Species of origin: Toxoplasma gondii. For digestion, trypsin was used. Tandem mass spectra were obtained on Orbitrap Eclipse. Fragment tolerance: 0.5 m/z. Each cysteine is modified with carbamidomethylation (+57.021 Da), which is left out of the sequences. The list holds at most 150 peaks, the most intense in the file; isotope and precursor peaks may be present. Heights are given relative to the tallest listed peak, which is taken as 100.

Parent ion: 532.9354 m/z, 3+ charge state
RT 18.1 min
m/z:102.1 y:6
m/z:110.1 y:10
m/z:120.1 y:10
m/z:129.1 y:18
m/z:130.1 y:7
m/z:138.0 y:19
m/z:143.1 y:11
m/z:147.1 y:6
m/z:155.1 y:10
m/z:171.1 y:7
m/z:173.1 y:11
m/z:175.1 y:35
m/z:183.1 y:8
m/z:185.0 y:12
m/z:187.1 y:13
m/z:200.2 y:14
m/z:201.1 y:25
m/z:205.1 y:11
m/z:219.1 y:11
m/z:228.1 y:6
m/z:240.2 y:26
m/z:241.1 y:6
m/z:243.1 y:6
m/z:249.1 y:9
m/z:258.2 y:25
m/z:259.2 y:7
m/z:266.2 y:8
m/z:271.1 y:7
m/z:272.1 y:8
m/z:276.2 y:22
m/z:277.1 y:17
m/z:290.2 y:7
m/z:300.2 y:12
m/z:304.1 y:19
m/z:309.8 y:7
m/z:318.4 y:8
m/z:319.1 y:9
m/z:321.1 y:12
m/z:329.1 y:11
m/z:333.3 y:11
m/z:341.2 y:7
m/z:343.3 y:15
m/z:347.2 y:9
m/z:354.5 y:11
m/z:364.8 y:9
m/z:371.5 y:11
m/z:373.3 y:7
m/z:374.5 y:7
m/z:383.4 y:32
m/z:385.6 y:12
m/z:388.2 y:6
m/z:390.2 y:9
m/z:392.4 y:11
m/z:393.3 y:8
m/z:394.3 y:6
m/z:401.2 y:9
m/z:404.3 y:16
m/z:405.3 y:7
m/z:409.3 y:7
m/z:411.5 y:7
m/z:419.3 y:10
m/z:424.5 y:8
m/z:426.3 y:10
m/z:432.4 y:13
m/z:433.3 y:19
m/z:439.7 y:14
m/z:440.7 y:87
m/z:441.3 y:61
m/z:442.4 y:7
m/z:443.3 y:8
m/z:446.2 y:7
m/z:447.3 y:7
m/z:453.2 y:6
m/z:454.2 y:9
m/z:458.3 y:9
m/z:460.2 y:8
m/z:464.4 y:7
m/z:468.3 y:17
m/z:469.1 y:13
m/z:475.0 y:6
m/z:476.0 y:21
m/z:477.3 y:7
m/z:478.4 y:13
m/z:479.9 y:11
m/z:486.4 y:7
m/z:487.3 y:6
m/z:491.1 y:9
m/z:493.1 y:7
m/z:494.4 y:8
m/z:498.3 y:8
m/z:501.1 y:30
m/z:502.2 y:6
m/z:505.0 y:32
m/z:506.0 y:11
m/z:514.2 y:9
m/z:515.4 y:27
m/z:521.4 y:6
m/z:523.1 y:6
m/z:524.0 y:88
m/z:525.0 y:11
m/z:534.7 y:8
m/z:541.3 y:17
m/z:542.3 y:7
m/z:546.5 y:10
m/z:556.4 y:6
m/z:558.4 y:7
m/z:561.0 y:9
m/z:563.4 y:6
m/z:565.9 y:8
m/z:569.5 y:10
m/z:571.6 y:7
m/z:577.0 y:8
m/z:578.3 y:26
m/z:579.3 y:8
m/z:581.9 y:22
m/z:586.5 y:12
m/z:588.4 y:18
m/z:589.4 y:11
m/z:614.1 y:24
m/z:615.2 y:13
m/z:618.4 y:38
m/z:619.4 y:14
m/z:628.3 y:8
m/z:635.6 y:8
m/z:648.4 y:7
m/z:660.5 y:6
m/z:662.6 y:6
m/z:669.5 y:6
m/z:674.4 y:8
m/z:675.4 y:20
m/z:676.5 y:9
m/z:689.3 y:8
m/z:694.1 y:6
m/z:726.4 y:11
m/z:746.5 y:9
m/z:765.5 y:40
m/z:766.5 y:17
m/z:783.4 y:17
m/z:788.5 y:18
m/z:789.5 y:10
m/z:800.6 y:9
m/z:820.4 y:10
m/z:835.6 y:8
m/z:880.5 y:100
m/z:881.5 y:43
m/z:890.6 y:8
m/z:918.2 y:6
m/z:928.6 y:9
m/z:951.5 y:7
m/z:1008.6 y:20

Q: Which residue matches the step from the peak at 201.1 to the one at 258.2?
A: With a residue mass of 57.0, glycine (G) matches the gap of 57.1.

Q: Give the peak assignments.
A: y1 175.1, y3 333.3, y4 404.3, y5 541.3, y6 669.5, y7 726.4, y8 783.4, y8++ 392.4, y9 880.5, y9++ 440.7, y10 951.5, y11 1008.6, y11++ 505.0, y12++ 578.3, y13++ 614.1, b2 201.1, b3 258.2, b11 928.6, y8-H2O++ 383.4, b3-H2O 240.2, b7-H2O 628.3, a2 173.1, H immonium 110.1, y5 isotope 542.3, y9 isotope 881.5

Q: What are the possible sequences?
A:
  LSGLAM(ox)GAPGGQHASAR (confidence 99%)

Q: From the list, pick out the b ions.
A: b2, b3 and b11.

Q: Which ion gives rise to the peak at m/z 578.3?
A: What appears at m/z 578.3 is y12++, namely the last 12 residues (MGAPGGQHASAR), charge 2+.